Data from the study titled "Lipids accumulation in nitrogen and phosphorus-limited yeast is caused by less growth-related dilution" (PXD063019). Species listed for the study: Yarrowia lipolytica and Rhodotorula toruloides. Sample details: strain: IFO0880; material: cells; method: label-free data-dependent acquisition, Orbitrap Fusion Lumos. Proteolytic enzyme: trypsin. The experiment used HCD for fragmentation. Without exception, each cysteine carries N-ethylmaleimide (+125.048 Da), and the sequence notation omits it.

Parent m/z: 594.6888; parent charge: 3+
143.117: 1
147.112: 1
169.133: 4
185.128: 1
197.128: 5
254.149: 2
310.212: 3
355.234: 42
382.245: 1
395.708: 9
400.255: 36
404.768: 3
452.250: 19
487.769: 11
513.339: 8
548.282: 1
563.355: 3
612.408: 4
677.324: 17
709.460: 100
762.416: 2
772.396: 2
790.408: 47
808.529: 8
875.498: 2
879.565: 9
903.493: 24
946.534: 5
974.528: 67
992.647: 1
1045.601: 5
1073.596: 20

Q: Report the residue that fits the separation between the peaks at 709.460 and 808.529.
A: The spacing of 99.069 matches valine (V), whose residue mass is 99.068.

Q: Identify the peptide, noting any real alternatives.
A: RVYEELLAVPVIPGVK
Confidence: 99%

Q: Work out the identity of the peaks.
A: 147.11 = y1 +K, 400.26 = y4 +PGV, 513.34 = y5 +I, 612.41 = y6 +V, 709.46 = y7 +P, 355.23 = y7 2+, 808.53 = y8 +V, 404.77 = y8 2+, 879.57 = y9 +A, 992.65 = y10 +L, 548.28 = b4, 677.32 = b5 +E, 790.41 = b6 +L, 395.71 = b6 2+, 903.49 = b7 +L, 452.25 = b7 2+, 974.53 = b8 +A, 487.77 = b8 2+, 1073.60 = b9 +V, 382.25 = y4-H2O, 772.40 = b6-H2O, 762.42 = a6, 875.50 = a7, 946.53 = a8, 1045.60 = a9, 169.13 = VP-CO internal, 185.13 = LA internal, 197.13 = VP internal, 254.15 = PGV internal, 310.21 = PVI internal, 563.36 = PVIPGV internal

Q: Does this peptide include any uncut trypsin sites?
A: The sequence shows 1: after R1.

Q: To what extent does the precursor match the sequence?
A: Expected m/z 594.6890; deviation -0.3 ppm.

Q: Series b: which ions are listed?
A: b4, b5, b6, b7, b8 and b9.